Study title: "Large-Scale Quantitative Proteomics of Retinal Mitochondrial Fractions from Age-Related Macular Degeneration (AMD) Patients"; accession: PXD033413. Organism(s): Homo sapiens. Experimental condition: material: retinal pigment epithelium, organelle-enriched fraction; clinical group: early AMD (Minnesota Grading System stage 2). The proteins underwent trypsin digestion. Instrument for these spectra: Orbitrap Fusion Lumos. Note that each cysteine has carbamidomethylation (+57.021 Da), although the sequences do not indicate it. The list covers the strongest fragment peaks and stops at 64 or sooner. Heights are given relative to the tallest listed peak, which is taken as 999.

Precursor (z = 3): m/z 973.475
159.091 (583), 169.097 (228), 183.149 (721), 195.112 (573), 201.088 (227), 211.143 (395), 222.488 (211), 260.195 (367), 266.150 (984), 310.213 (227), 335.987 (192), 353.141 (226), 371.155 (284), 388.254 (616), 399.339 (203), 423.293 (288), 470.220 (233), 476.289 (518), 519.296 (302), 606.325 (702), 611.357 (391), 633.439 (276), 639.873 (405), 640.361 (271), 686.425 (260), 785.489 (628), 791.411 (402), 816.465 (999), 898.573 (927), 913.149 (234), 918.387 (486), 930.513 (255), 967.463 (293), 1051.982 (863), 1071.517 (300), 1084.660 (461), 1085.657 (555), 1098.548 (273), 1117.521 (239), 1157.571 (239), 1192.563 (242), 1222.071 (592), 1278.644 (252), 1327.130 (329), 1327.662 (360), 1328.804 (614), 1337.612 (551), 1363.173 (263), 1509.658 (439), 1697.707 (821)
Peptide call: PPAPLPLVIWHGMGDSCCNPLSMGAIK [0.99]
Formula: C129H204N34O35S4
Calculated monoisotopic mass: 2917.4111 Da
Share of listed intensity explained: 74%
Bonds covered: 17 of 26
Protein's organism: Homo sapiens
Observed mass: 2917.403 Da
Specificity: one end was not made by the enzyme
Stretches of unproven order: P4-L5, P6-L7, G14-D15, S16-C18, P20-L21, G24-A25, I26-K27
Ions assigned: 260.20 [y2] | 388.25 [y4] | 519.30 [y5] | 606.33 [y6] | 816.47 [y8] | 930.51 [y9] | 1337.61 [y12] | 1509.66 [y14] | 1697.71 [y16] | 1222.07 [y22^2+] | 1327.13 [y24^2+] | 195.11 [b2] | 266.15 [b3] | 476.29 [b5] | 686.43 [b7] | 785.49 [b8] | 898.57 [b9] | 1084.66 [b10] | 611.36 [b11^2+] | 639.87 [b12^2+] | 791.41 [b15^2+] | 1051.98 [b19^2+] | 967.46 [parent-18^3+] | 169.10 [int. PA] | 183.15 [int. PL-28] | 211.14 [int. PL] | 310.21 [int. PLV] | 423.29 [int. LPLV] | 159.09 [immonium W] | 1085.66 [b10 M+1]